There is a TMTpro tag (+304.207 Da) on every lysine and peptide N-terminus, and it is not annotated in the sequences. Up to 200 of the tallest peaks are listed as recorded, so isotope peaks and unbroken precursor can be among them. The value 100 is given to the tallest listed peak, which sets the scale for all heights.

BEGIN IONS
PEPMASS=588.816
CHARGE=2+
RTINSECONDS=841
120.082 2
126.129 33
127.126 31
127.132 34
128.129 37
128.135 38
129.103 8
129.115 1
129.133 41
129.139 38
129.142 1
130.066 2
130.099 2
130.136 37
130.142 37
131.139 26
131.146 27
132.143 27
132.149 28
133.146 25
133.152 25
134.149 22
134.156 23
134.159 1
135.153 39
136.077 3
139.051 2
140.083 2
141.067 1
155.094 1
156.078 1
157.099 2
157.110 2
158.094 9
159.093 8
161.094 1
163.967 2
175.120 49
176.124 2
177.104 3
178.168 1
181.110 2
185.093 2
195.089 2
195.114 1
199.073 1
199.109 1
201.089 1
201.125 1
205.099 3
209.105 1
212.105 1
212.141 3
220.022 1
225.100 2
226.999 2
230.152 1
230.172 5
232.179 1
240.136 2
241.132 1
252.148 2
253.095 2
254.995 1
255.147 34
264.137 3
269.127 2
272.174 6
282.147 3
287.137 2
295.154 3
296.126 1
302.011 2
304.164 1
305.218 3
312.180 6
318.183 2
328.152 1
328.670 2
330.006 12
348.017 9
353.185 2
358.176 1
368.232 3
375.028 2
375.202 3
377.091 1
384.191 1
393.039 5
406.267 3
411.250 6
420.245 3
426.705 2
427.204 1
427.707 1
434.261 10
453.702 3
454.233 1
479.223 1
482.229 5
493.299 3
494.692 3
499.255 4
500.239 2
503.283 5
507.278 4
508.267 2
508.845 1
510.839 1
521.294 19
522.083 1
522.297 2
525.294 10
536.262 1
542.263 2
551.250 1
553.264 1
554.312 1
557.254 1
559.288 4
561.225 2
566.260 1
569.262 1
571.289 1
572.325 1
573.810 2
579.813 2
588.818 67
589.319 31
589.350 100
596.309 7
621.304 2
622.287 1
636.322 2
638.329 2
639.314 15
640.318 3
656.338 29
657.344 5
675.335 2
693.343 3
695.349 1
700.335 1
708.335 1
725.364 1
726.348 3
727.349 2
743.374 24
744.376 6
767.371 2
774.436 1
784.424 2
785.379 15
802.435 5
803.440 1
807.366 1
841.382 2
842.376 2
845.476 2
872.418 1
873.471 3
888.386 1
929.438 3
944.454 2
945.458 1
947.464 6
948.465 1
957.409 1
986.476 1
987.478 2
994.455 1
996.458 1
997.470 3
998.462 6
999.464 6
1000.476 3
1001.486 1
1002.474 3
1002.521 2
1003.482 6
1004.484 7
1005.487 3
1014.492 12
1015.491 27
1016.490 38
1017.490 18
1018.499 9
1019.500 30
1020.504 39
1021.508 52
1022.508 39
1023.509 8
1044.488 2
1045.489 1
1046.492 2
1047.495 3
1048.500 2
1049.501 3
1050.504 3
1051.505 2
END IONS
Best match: ESPPSAER
Confidence: 0.99
Calculated mass: 1175.6107 Da; Intensity explained: 56%; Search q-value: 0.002; Precursor neutral mass: 1175.617 Da
Marked peaks: [(175.120, "y1"), (304.164, "y2"), (375.202, "y3"), (559.288, "y5"), (656.338, "y6"), (328.670, "y6^2+"), (743.374, "y7"), (434.261, "b1"), (521.294, "b2"), (802.435, "b5"), (873.471, "b6"), (1002.521, "b7"), (157.110, "y1-18"), (158.094, "y1-17"), (287.137, "y2-17"), (358.176, "y3-17"), (542.263, "y5-17"), (638.329, "y6-18"), (639.314, "y6-17"), (725.364, "y7-18"), (726.348, "y7-17"), (503.283, "b2-18"), (784.424, "b5-18"), (406.267, "a1"), (493.299, "a2"), (774.436, "a5"), (845.476, "a6"), (579.813, "parent-18^2+"), (588.818, "parent^2+"), (264.137, "int. SPP-18"), (282.147, "int. SPP"), (353.185, "int. PPSA"), (482.229, "int. PPSAE"), (129.115, "imm(R)"), (305.218, "intact tag"), (126.129, "reporter ion"), (127.126, "reporter ion"), (127.132, "reporter ion"), (128.129, "reporter ion"), (128.135, "reporter ion"), (129.133, "reporter ion"), (129.139, "reporter ion"), (129.142, "reporter ion"), (130.136, "reporter ion"), (130.142, "reporter ion"), (131.139, "reporter ion"), (131.146, "reporter ion"), (132.143, "reporter ion"), (132.149, "reporter ion"), (133.146, "reporter ion"), (133.152, "reporter ion"), (134.149, "reporter ion"), (134.156, "reporter ion"), (134.159, "reporter ion"), (135.153, "reporter ion"), (176.124, "y1 isotope"), (522.297, "b2 isotope"), (589.319, "parent^2+ isotope"), (640.318, "y6-17 isotope"), (657.344, "y6 isotope"), (727.349, "y7-17 isotope"), (744.376, "y7 isotope"), (803.440, "b5 isotope")]

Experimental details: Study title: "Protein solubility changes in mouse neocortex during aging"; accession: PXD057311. The sample was sourced from Mus musculus. Neocortex tissue fractions run on short gels, in-gel trypsin digestion, TMT 18-plex labelling, pooling, basic pH reverse phase fractionation, nano C18 LC-MS/MS (90 min gradient) in data-dependent HCD mode on an Orbitrap. Recorded for this sample: run type: fraction series; material: neocortex; fraction: basic pH fraction 20. The peptides come from proteins digested with trypsin. Instrument used: Orbitrap Exploris 480. Fragmentation used: HCD.